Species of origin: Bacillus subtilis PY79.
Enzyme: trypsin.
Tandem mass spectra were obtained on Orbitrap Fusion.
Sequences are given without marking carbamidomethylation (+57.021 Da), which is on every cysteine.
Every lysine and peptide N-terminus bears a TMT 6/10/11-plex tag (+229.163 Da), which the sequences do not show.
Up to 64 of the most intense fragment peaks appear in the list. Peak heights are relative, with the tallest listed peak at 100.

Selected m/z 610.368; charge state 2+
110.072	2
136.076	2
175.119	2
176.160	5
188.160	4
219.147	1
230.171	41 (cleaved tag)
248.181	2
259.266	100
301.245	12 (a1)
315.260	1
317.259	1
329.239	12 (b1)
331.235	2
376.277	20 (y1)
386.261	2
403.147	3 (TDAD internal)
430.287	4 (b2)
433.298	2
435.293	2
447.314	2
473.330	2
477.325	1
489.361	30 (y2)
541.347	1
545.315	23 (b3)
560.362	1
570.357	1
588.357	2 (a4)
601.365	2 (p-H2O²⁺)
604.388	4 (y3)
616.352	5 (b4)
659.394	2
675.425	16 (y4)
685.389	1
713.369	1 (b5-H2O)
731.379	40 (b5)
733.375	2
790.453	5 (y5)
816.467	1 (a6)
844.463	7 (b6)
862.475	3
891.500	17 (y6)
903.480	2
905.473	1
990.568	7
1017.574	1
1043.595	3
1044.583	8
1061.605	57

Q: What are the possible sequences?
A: {"VTDADIK": "99%"}